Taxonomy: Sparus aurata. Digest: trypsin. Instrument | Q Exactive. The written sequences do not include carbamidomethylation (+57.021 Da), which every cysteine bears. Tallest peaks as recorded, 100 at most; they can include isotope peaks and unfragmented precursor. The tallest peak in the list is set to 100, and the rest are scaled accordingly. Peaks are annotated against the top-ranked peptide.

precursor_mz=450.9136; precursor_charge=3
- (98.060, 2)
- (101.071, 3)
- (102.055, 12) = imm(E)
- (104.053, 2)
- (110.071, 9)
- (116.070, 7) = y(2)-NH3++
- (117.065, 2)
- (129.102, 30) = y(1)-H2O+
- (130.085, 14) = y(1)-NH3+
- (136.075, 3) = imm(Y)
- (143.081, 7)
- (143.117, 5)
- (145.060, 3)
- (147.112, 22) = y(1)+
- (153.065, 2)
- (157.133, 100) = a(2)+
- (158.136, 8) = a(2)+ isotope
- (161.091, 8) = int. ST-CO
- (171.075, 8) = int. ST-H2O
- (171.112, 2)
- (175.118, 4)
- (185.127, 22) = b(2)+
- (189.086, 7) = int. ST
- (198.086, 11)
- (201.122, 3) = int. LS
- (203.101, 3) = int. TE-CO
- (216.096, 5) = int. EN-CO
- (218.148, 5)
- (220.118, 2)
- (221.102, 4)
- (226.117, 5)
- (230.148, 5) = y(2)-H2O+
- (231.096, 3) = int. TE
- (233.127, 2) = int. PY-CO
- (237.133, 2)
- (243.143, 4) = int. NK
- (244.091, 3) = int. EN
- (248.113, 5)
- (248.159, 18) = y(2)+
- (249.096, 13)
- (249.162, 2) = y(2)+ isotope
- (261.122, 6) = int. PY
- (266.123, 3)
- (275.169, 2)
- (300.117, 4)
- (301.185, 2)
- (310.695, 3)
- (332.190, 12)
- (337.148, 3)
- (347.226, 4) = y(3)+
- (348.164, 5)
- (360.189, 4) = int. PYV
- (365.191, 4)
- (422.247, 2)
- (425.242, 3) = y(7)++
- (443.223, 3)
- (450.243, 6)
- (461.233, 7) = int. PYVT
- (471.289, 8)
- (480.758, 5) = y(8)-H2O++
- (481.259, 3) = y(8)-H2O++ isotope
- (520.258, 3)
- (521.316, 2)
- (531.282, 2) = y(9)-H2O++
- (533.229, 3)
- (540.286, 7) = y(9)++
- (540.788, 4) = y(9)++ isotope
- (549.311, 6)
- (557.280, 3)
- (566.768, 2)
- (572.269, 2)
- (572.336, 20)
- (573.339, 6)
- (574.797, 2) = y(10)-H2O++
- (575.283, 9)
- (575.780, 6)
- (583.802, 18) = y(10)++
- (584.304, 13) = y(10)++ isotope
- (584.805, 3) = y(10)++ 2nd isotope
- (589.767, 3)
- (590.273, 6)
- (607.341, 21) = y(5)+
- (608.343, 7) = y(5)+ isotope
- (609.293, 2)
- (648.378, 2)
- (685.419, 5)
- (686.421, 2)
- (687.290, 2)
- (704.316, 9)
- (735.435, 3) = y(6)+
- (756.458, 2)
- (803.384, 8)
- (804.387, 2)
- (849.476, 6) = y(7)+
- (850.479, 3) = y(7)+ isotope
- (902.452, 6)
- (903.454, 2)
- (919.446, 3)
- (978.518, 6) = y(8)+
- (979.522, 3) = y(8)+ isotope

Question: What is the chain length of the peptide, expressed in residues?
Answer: Peptide length = 12 residues.

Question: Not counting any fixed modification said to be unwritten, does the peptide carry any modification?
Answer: No, none to report.

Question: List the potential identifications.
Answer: ALSTENKPYVTK 99%